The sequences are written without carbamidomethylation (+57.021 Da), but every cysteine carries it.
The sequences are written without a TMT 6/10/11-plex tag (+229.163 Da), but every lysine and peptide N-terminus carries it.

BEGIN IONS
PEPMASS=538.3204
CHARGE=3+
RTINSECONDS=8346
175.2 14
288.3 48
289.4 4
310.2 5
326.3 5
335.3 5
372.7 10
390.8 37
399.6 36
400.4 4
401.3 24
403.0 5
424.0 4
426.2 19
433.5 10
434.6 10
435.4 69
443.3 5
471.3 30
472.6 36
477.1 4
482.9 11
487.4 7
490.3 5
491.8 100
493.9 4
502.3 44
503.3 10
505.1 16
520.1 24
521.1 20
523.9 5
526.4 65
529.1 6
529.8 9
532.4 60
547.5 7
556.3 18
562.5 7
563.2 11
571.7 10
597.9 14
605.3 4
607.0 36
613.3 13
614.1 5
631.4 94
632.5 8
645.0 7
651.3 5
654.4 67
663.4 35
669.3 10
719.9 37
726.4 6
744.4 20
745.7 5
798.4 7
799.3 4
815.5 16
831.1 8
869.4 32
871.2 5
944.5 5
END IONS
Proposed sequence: GAIPTEAIETLLR [0.99]
Chemical formula: C69[13C]4H126N17[15N]O22; Monoisotopic mass: 1611.9399 Da; Precursor mass error: -0.3 ppm; Intensity explained: 79%; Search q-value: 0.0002; Taxon: Paratrimastix pyriformis; Observed mass: 1611.939 Da
Fragment matches: b8^2+ 491.8 | y5 631.4 | b7^2+ 435.4 | b11-18^2+ 654.4 | parent-18^3+ 532.4 | y2 288.3 | y4 502.3 | b6-18^2+ 390.8 | b12^2+ 719.9 | y8^2+ 472.6 | b6^2+ 399.6 | b10^2+ 607.0 | b11^2+ 663.4 | b7 869.4 | b3 471.3 | y3 401.3 | y6 744.4 | b7-18^2+ 426.2 | b9^2+ 556.3 | y7 815.5 | y1 175.2 | b10-18^2+ 597.9 | y5-18 613.3 | b8-18^2+ 482.9 | y10^2+ 571.7 | y6^2+ 372.7 | y4 M+1 503.3 | b5 669.3 | y5 M+1 632.5 | b6 798.4 | y6-18 726.4 | y5-18 M+1 614.1 | y8 944.5 | a3 443.3 | b5-18 651.3 | b6 M+1 799.3

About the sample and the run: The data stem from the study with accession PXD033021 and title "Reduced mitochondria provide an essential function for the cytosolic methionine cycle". Species sampled: Paratrimastix pyriformis. Digestion protease: trypsin. Note that the data were acquired on Orbitrap Fusion with CID fragmentation. Fragment m/z values are accurate only to about 0.5.